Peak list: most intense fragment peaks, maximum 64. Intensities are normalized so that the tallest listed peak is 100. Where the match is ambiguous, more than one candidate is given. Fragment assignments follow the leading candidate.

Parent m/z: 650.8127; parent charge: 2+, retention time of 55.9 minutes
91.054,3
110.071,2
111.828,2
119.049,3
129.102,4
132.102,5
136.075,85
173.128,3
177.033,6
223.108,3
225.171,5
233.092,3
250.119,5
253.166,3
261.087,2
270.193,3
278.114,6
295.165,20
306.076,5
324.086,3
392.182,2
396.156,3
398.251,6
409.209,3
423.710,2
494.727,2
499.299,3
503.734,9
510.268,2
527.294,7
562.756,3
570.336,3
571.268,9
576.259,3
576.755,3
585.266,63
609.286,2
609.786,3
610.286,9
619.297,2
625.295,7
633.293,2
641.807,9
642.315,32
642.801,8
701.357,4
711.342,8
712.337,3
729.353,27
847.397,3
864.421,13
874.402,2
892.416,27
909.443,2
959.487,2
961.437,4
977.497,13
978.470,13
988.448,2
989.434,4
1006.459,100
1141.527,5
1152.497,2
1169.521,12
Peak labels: 132.102 = y1 +L | 295.165 = y2 +Y | 409.209 = y3 +N | 270.193 = b2 +RL | 398.251 = b3 +Q | 527.294 = b4 +E | 642.315 = b5 +D | 729.353 = b6 +S | 892.416 = b7 +Y | 1006.459 = b8 +N | 503.734 = b8++ | 1169.521 = b9 +Y | 585.266 = b9++ | 392.182 = y3-NH3 | 253.166 = b2-NH3 | 510.268 = b4-NH3 | 625.295 = b5-NH3 | 711.342 = b6-H2O | 874.402 = b7-H2O | 988.448 = b8-H2O | 989.434 = b8-NH3 | 494.727 = b8-H2O++ | 1152.497 = b9-NH3 | 576.259 = b9-H2O++ | 576.755 = b9-NH3++ | 499.299 = a4 | 701.357 = a6 | 864.421 = a7 | 978.470 = a8 | 1141.527 = a9 | 641.807 = p-H2O++ | 250.119 = int(YN-CO) | 278.114 = int(YN) | 136.075 = imm. Y
Possible peptides:
* RLQEDSYNYL - 0.99
Mods: none | Elemental formula: C57H85N15O20 | Theoretical neutral mass: 1299.6095 Da | Protein: TAF5-like RNA polymerase II p300/CBP-associated factor-associated factor 65 kDa subunit 5L (TAF5L, O75529) | Organism: Homo sapiens

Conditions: Biological source: Homo sapiens. The peptides were not produced by a protease digestion step. Spectra from Orbitrap Fusion, fragmentation method HCD.